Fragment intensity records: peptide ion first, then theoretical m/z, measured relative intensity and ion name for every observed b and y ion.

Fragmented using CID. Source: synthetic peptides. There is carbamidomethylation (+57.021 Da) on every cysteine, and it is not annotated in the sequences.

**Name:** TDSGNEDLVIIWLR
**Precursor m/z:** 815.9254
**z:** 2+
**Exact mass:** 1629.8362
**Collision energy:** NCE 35
|| M/Z || height || label ||
|| 474.282 || 100 || y3+ ||
|| 587.366 || 95 || y4+ ||
|| 700.450 || 91 || y5+ ||
|| 1157.568 || 56 || b11+ ||
|| 1027.630 || 42 || y8+ ||
|| 1044.484 || 38 || b10+ ||
|| 799.519 || 37 || y6+ ||
|| 931.400 || 33 || b9+ ||
|| 475.178 || 20 || b5+ ||
|| 707.888 || 19 || y12++ ||
|| 912.603 || 17 || y7+ ||
|| 1156.672 || 13 || y9+ ||
|| 1343.648 || 12 || b12+ ||
|| 288.203 || 10 || y2+ ||
|| 832.332 || 9 || b8+ ||
|| 719.248 || 7 || b7+ ||
|| 604.221 || 7 || b6+ ||
|| 1456.732 || 6 || b13+ ||
|| 1327.737 || 5 || y11+ ||
|| 1414.769 || 5 || y12+ ||
|| 1270.715 || 4 || y10+ ||
|| 304.114 || 1 || b3+ ||
|| 765.402 || 1 || y13++ ||
|| 664.372 || 1 || y11++ ||
|| 361.135 || 1 || b4+ ||
|| 635.861 || 1 || y10++ ||
|| 514.319 || 1 || y8++ ||

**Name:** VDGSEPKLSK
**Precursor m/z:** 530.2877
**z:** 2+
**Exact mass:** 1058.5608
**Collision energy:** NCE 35
|| M/Z || height || label ||
|| 423.240 || 100 || y8++ ||
|| 480.753 || 37 || y9++ ||
|| 572.377 || 31 || y5+ ||
|| 845.473 || 20 || y8+ ||
|| 960.500 || 7 || y9+ ||
|| 701.419 || 7 || y6+ ||
|| 215.103 || 6 || b2+ ||
|| 913.463 || 6 || b9+ ||
|| 826.430 || 5 || b8+ ||
|| 488.199 || 4 || b5+ ||
|| 234.145 || 4 || y2+ ||
|| 788.451 || 3 || y7+ ||
|| 347.229 || 3 || y3+ ||
|| 272.124 || 2 || b3+ ||
|| 713.346 || 1 || b7+ ||
|| 359.156 || 1 || b4+ ||
|| 351.213 || 1 || y6++ ||
|| 475.324 || 1 || y4+ ||
|| 394.729 || 1 || y7++ ||
|| 457.235 || 1 || b9++ ||
|| 585.251 || 1 || b6+ ||
|| 357.177 || 1 || b7++ ||

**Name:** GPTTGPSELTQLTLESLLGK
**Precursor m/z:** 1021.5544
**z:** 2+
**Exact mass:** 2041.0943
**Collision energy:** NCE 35
|| M/Z || height || label ||
|| 1202.699 || 100 || y11+ ||
|| 1315.783 || 86 || y12+ ||
|| 860.509 || 76 || y8+ ||
|| 1628.911 || 75 || y15+ ||
|| 973.593 || 65 || y9+ ||
|| 893.993 || 55 || y17++ ||
|| 1685.932 || 42 || y16+ ||
|| 1101.651 || 41 || y10+ ||
|| 759.461 || 36 || y7+ ||
|| 517.334 || 34 || y5+ ||
|| 646.377 || 29 || y6+ ||
|| 843.470 || 22 || y16++ ||
|| 1444.826 || 21 || y13+ ||
|| 1182.600 || 20 || b12+ ||
|| 814.959 || 18 || y15++ ||
|| 1525.774 || 16 || b15+ ||
|| 840.410 || 15 || b9+ ||
|| 1069.516 || 15 || b11+ ||
|| 944.517 || 14 || y18++ ||
|| 1283.648 || 13 || b13+ ||
|| 727.326 || 12 || b8+ ||
|| 1396.732 || 11 || b14+ ||
|| 993.044 || 10 || y19++ ||
|| 941.457 || 10 || b10+ ||
|| 317.218 || 10 || y3+ ||
|| 1531.858 || 9 || y14+ ||
|| 430.302 || 9 || y4+ ||
|| 1725.891 || 9 || b17+ ||
|| 1838.975 || 8 || b18+ ||
|| 414.198 || 7 || b5+ ||
|| 1612.807 || 7 || b16+ ||
|| 1786.980 || 6 || y17+ ||
|| 1888.027 || 5 || y18+ ||
|| 598.283 || 4 || b7+ ||
|| 357.177 || 3 || b4+ ||
|| 1895.996 || 3 || b19+ ||
|| 511.251 || 1 || b6+ ||
|| 658.395 || 1 || y12++ ||
|| 766.432 || 1 || y14++ ||
|| 551.329 || 1 || y10++ ||
|| 722.917 || 1 || y13++ ||

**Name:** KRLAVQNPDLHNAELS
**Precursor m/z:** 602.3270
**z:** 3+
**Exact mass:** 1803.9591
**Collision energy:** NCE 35
|| M/Z || height || label ||
|| 793.924 || 100 || b14++ ||
|| 850.466 || 41 || b15++ ||
|| 729.402 || 12 || b13++ ||
|| 511.791 || 6 || b9++ ||
|| 693.884 || 5 || b12++ ||
|| 405.751 || 4 || b7++ ||
|| 838.939 || 4 || y15++ ||
|| 219.134 || 4 || y2+ ||
|| 498.243 || 4 || y9++ ||
|| 810.494 || 3 || b7+ ||
|| 995.479 || 3 || y9+ ||
|| 696.452 || 3 || b6+ ||
|| 636.862 || 2 || b11++ ||
|| 783.400 || 2 || y7+ ||
|| 555.265 || 2 || y10++ ||
|| 348.177 || 2 || y3+ ||
|| 348.729 || 2 || b6++ ||
|| 235.166 || 2 || b4++ ||
|| 760.889 || 1 || y14++ ||
|| 533.257 || 1 || y5+ ||
|| 670.315 || 1 || y6+ ||
|| 704.347 || 1 || y13++ ||
|| 469.325 || 1 || b4+ ||
|| 454.277 || 1 || b8++ ||
|| 619.294 || 1 || y11++ ||
|| 1109.522 || 1 || y10+ ||
|| 898.427 || 1 || y8+ ||
|| 668.828 || 1 || y12++ ||
|| 1022.574 || 1 || b9+ ||
|| 398.287 || 1 || b3+ ||
|| 419.214 || 1 || y4+ ||
|| 285.203 || 1 || b2+ ||
|| 392.203 || 1 || y7++ ||
|| 907.547 || 1 || b8+ ||
|| 1135.658 || 1 || b10+ ||
|| 335.661 || 1 || y6++ ||
|| 1237.581 || 1 || y11+ ||
|| 1336.649 || 1 || y12+ ||

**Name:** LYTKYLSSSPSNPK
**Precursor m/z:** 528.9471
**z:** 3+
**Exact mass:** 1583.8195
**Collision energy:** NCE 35
|| M/Z || height || label ||
|| 654.843 || 100 || y12++ ||
|| 542.293 || 45 || y5+ ||
|| 736.375 || 15 || y13++ ||
|| 277.155 || 14 || b2+ ||
|| 271.650 || 13 || y5++ ||
|| 629.325 || 10 || y6+ ||
|| 716.357 || 8 || y7+ ||
|| 315.166 || 7 || y6++ ||
|| 869.477 || 4 || b7+ ||
|| 435.242 || 4 || b7++ ||
|| 803.389 || 4 || y8+ ||
|| 378.202 || 4 || b3+ ||
|| 782.445 || 4 || b6+ ||
|| 478.758 || 3 || b8++ ||
|| 358.682 || 3 || y7++ ||
|| 604.320 || 3 || y11++ ||
|| 391.726 || 3 || b6++ ||
|| 402.198 || 3 || y8++ ||
|| 1043.541 || 3 || b9+ ||
|| 956.509 || 2 || b8+ ||
|| 445.241 || 2 || y4+ ||
|| 522.274 || 2 || b9++ ||
|| 506.297 || 1 || b4+ ||
|| 244.166 || 1 || y2+ ||
|| 669.361 || 1 || b5+ ||
|| 671.338 || 1 || b12++ ||
|| 614.316 || 1 || b11++ ||
|| 570.800 || 1 || b10++ ||
|| 719.864 || 1 || b13++ ||
|| 358.208 || 1 || y3+ ||
|| 458.740 || 1 || y9++ ||
|| 540.272 || 1 || y10++ ||
|| 1079.537 || 1 || y10+ ||
|| 916.473 || 1 || y9+ ||
|| 223.124 || 1 || y4++ ||
|| 335.184 || 1 || b5++ ||
|| 179.608 || 1 || y3++ ||
|| 147.113 || 1 || y1+ ||
|| 1227.626 || 1 || b11+ ||

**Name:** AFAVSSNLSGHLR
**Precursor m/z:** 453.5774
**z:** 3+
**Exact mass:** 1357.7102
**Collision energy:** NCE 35
|| M/Z || height || label ||
|| 535.291 || 100 || y10++ ||
|| 485.757 || 98 || y9++ ||
|| 536.265 || 98 || b11++ ||
|| 219.113 || 94 || b2+ ||
|| 290.150 || 40 || b3+ ||
|| 442.241 || 30 || y8++ ||
|| 389.218 || 30 || b4+ ||
|| 644.344 || 14 || y12++ ||
|| 476.250 || 5 || b5+ ||
|| 569.315 || 4 || y5+ ||
|| 425.262 || 3 || y3+ ||
|| 563.282 || 3 || b6+ ||
|| 341.703 || 3 || y6++ ||
|| 398.725 || 3 || y7++ ||
|| 482.283 || 2 || y4+ ||
|| 288.203 || 2 || y2+ ||
|| 285.161 || 2 || y5++ ||
|| 175.119 || 1 || y1+ ||
|| 677.325 || 1 || b7+ ||
|| 682.399 || 1 || y6+ ||
|| 796.442 || 1 || y7+ ||
|| 213.135 || 1 || y3++ ||
|| 241.645 || 1 || y4++ ||
|| 790.409 || 1 || b8+ ||
|| 970.506 || 1 || y9+ ||
|| 883.474 || 1 || y8+ ||

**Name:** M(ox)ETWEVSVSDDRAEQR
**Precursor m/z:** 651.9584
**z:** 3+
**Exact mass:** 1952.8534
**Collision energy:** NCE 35
|| M/Z || height || label ||
|| 839.395 || 100 || y14++ ||
|| 788.871 || 89 || y13++ ||
|| 631.310 || 63 || y11++ ||
|| 581.776 || 43 || y10++ ||
|| 695.831 || 37 || y12++ ||
|| 277.085 || 17 || b2+ ||
|| 903.916 || 13 || y15++ ||
|| 488.726 || 11 || y8++ ||
|| 378.133 || 8 || b3+ ||
|| 387.696 || 8 || y6++ ||
|| 538.260 || 6 || y9++ ||
|| 303.178 || 6 || y2+ ||
|| 330.183 || 5 || y5++ ||
|| 564.212 || 4 || b4+ ||
|| 445.210 || 3 || y7++ ||
|| 693.255 || 3 || b5+ ||
|| 774.385 || 3 || y6+ ||
|| 792.323 || 3 || b6+ ||
|| 826.349 || 3 || b14++ ||
|| 761.828 || 3 || b13++ ||
|| 890.378 || 2 || b15++ ||
|| 503.257 || 2 || y4+ ||
|| 659.358 || 2 || y5+ ||
|| 889.412 || 2 || y7+ ||
|| 1162.545 || 1 || y10+ ||
|| 978.424 || 1 || b8+ ||
|| 252.132 || 1 || y4++ ||
|| 432.220 || 1 || y3+ ||
|| 879.355 || 1 || b7+ ||
|| 1075.513 || 1 || y9+ ||
|| 976.444 || 1 || y8+ ||
|| 1065.456 || 1 || b9+ ||
|| 1295.510 || 1 || b11+ ||